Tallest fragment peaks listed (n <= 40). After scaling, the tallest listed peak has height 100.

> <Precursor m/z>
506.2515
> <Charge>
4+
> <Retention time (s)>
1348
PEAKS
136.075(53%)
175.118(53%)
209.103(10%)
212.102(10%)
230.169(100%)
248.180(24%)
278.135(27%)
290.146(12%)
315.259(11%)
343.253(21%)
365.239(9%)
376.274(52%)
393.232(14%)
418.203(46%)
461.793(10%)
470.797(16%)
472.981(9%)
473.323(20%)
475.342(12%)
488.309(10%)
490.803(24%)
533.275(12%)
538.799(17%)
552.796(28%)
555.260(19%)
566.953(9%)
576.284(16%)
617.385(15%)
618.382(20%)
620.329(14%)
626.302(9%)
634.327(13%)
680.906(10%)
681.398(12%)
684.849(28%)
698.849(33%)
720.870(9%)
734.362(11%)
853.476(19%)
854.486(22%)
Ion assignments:
y1 +R	175.12
y2 +D	290.15
y3 +Q	418.20
y4 +H	555.26
y4(2+)	278.14
y5 +A	626.30
b1 +[TMT6plex]-I	343.25
b7(2+)	552.80
b8(2+) +Y	634.33
b9(2+) +E	698.85
b10(2+) +A	734.36
b2-18	488.31
a1	315.26
internal AH	209.10
imm(Y)	136.08
cleaved tag	230.17
Top candidate: [TMT6plex]-IYPSREEYEAHQDR, 99%
Modifications: a TMT 6/10/11-plex tag on the N-terminus
Theoretical neutral mass: 2020.9806 Da
Error: -1.8 ppm
Share of listed intensity explained: 53%
Bonds covered: 8 of 13
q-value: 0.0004
From protein: E3 ubiquitin-protein ligase RING1 (RING1, Q06587)
Protein positions: 110-123
Protein's organism: Homo sapiens
Order taken from the database: Y2-E7

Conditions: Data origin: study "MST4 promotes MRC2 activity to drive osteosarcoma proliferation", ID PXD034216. Organism(s): Homo sapiens. Digested with trypsin. The peptide ions were fragmented by HCD; the mass spectrometer was Orbitrap Fusion.